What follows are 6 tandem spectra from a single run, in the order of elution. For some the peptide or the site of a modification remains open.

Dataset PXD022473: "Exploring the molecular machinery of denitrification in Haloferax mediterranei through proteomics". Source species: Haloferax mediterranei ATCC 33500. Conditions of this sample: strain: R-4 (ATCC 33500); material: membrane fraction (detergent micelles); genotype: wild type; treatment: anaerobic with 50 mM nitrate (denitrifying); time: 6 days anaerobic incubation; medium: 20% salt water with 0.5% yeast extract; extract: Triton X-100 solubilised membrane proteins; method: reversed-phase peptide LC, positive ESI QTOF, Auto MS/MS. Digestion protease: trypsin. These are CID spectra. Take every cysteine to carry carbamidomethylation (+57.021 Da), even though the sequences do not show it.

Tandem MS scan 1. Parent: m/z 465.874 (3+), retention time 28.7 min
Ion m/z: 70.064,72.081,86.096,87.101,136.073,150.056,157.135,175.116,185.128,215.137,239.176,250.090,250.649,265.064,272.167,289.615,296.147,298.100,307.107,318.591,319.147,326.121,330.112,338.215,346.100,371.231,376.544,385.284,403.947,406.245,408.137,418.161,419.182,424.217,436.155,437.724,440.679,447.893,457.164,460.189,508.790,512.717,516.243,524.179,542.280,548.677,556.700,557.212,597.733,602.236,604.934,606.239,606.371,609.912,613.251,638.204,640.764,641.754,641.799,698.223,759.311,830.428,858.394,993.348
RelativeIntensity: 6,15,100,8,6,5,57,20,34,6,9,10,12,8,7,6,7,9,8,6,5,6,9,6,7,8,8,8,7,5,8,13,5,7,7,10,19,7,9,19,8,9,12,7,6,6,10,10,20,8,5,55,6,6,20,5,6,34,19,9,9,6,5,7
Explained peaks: [(175.116, "y1 +R"), (419.182, "y3 +ED"), (516.243, "y4 +P"), (759.311, "y6 +EN"), (556.700, "y9²⁺ +SDE[Cation:Na]"), (606.239, "y10²⁺ +V"), (641.754, "y11²⁺ +A"), (185.128, "b2 +LA"), (371.231, "b4 +VS"), (613.251, "y5-NH3"), (597.733, "y10-NH3²⁺"), (157.135, "a2"), (460.189, "precursor-NH3³⁺"), (70.064, "P immonium"), (72.081, "V immonium"), (86.096, "L/I immonium")]
Putative IDs:
  LAVSDEENPEDR, carrying a sodium ion in place of a proton (+21.982 Da) at an undetermined site	90%
From protein: succinate dehydrogenase (sdhA, I3R8D5)

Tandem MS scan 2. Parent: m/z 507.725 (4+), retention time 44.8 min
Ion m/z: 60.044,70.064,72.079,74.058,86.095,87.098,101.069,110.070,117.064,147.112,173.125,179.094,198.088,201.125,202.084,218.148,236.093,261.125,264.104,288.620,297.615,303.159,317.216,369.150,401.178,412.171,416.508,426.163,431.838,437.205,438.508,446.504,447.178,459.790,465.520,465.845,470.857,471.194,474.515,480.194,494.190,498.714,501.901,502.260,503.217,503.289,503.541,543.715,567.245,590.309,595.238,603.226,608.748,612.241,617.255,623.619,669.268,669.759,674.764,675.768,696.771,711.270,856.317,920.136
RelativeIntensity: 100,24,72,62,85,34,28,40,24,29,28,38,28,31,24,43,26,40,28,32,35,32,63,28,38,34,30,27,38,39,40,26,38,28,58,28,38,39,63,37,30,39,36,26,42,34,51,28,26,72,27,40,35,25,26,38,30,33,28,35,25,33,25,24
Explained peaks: [(147.112, "y1 +K"), (218.148, "y2 +A"), (317.216, "y3 +V"), (503.289, "y5 +GE"), (590.309, "y6 +S"), (543.715, "y10²⁺"), (617.255, "y11²⁺ +F"), (674.764, "y12²⁺ +D"), (369.150, "b4"), (567.245, "b6 +PT"), (669.268, "b12²⁺"), (856.317, "b16²⁺"), (201.125, "y2-NH3"), (608.748, "y11-NH3²⁺"), (264.104, "b3-H2O"), (711.270, "b13-NH3²⁺"), (117.064, "a2"), (503.217, "precursor-H2O⁴⁺"), (60.044, "S immonium"), (70.064, "P immonium"), (72.079, "V immonium"), (86.095, "L/I immonium"), (101.069, "Q immonium"), (110.070, "H immonium")]
Putative IDs:
  GSHSPTLDFQNDTSGEVAK + a potassium ion in place of a proton (+37.956 Da) (site open)	90%
From protein: ABC transporter substrate-binding protein (oppA, I3R270)

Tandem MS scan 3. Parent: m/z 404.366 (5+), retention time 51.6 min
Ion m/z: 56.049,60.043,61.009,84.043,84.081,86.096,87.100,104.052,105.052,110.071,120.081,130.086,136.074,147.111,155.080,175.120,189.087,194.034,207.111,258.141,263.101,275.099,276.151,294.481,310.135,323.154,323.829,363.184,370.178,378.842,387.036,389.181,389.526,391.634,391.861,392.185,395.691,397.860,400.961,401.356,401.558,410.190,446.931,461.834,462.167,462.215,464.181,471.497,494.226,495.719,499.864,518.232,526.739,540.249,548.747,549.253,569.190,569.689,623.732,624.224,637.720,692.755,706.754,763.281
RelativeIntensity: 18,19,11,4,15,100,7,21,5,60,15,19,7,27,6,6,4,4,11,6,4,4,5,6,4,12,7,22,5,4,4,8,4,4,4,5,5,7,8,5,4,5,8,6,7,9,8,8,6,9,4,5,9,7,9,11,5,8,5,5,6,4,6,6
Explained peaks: [(147.111, "y1 +K"), (276.151, "y2 +E"), (363.184, "y3 +S"), (494.226, "y4 +M"), (294.481, "y7³⁺ +HHI"), (637.720, "b11²⁺"), (130.086, "y1-NH3"), (258.141, "y2-H2O"), (60.043, "a1"), (207.111, "a2"), (400.961, "precursor-NH3⁵⁺"), (84.043, "E-H2O immonium"), (84.081, "K-NH3 immonium"), (86.096, "L/I immonium"), (104.052, "M immonium"), (110.071, "H immonium"), (120.081, "F immonium"), (136.074, "Y immonium"), (87.100, "L/I immonium iso1")]
Putative IDs:
  SFDIGYDGEDHHIMSEK with a potassium ion in place of a proton (+37.956 Da) (unlocalised)	40%

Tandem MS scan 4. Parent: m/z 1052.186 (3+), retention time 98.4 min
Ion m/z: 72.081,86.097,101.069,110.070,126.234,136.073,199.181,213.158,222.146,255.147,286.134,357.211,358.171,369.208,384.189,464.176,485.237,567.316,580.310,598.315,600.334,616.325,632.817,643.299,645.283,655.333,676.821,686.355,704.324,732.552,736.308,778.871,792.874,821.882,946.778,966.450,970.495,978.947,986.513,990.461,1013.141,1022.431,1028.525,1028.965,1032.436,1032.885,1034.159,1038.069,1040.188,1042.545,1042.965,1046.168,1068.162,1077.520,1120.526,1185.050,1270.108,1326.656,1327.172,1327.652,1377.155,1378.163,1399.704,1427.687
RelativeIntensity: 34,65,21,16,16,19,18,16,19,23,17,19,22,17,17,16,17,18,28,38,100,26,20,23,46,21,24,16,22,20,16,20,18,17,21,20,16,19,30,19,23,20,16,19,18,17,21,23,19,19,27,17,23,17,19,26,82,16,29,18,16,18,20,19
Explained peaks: [(600.334, "y5"), (357.211, "y6²⁺ +I"), (986.513, "y9 +GSE"), (792.874, "y14²⁺"), (1120.526, "y21²⁺"), (1185.050, "y22²⁺ +E"), (1270.108, "y24²⁺ +GL"), (1326.656, "y25²⁺ +L"), (1377.155, "y26²⁺ +T"), (1427.687, "y27²⁺ +T"), (616.325, "b7"), (384.189, "b5-H2O"), (485.237, "b6-H2O"), (598.315, "b7-H2O"), (655.333, "b8-H2O"), (1046.168, "precursor-H2O³⁺"), (72.081, "V immonium"), (86.097, "L/I immonium"), (101.069, "Q immonium"), (136.073, "Y immonium")]
Putative IDs:
  GGSVTTLGLEEDGIAAVYGNELGSEIPQEVK + a sodium ion in place of a proton (+21.982 Da) (site open)	40%

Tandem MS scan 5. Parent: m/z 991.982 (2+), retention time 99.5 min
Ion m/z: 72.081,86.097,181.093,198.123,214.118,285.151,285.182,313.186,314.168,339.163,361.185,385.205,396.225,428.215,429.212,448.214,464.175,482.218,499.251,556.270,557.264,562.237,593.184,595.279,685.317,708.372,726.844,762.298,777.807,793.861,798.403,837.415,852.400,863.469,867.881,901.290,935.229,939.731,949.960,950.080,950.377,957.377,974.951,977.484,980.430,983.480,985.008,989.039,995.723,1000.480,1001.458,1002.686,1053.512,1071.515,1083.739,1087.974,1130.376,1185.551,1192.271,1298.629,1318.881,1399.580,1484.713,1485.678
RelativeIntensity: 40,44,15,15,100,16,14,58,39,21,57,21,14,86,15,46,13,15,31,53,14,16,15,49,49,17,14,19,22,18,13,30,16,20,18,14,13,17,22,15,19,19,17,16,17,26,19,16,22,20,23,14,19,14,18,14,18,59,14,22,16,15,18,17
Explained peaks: [(361.185, "y3 +GER"), (448.214, "y4 +S"), (595.279, "y5 +F"), (708.372, "y6 +I"), (837.415, "y7 +E"), (1000.480, "y8 +Y"), (1071.515, "y9 +A"), (1185.551, "y10 +N"), (1298.629, "y11 +I"), (1484.713, "y13 +GE"), (214.118, "b2 +[Carbamyl]-AV"), (313.186, "b3 +V"), (428.215, "b4 +D"), (499.251, "b5 +A"), (556.270, "b6 +G"), (685.317, "b7 +E"), (798.403, "b8 +I"), (983.480, "b10 +NA"), (1053.512, "y9-H2O"), (72.081, "V immonium"), (86.097, "L/I immonium")]
Putative IDs:
  [Carbamyl]-AVVDAGEINAYEIFSGER	90%
Mods: carbamylation on the N-terminus; Calculated monoisotopic mass: 1981.9381 Da; Bond coverage: 14 of 17; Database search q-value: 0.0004; From protein: A-type ATP synthase subunit I (atpI, I3R1C6); Order taken from the database: A1-V2, G16-R18

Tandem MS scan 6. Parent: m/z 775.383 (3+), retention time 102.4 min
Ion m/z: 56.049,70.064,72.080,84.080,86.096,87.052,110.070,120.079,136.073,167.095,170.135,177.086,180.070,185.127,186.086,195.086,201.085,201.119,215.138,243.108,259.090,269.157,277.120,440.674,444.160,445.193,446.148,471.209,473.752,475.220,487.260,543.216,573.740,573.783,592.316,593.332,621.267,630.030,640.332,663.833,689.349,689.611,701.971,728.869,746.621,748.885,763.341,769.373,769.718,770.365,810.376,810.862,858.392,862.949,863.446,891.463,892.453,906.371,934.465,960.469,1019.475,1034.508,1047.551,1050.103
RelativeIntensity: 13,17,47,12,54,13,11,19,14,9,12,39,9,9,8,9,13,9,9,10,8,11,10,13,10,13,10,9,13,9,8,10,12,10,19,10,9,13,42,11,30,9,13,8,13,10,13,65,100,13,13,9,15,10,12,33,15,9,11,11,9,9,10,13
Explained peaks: -
Putative IDs: not identified